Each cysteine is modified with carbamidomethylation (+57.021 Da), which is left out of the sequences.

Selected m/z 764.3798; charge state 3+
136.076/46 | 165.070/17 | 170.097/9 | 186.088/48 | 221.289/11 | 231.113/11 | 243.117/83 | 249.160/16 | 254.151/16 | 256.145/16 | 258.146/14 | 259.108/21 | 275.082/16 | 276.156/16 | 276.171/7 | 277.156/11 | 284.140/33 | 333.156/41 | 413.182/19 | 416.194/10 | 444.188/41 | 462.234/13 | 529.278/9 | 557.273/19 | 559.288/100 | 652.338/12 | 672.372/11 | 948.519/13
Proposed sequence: (-17.03)-QFGQILNCNADVYLIPWEK (prob. 90%)
Modifications: cyclisation to pyroglutamate on the N-terminus; Formula: C106H155N25O30S; Mass error: +3.6 ppm; Explained intensity: 77%; Cleavages seen: 8 of 18; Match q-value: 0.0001; Precursor neutral mass: 2290.118 Da; Residues the ladder does not order: Q1-F2, G3-Q4, L6-V12, Y13-L14, E18-K19
Labelled peaks: y4 (559.288) | internal GQ (186.088) | immonium Y (136.076) | b4 (444.188) | internal FGQ (333.156) | internal PW (284.140) | b2 (259.108) | b5 (557.273) | internal PWE (413.182) | internal NC (275.082) | internal YL-CO (249.160) | internal PW-CO (256.145) | y2 (276.156) | y2-H2O (258.146) | y7 (948.519) | y3 (462.234) | a2 (231.113) | internal YL (277.156) | y5 (672.372) | a4 (416.194) | a5 (529.278)

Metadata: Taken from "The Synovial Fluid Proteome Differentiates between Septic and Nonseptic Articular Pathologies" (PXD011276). Origin (species): Equus caballus. Recorded for this sample: material: synovial fluid; health: healthy; collection: post mortem, abattoir; extract: ProteoMiner low-abundance protein enrichment, on-bead tryptic digest. enzyme=trypsin. Data were collected on Q Exactive.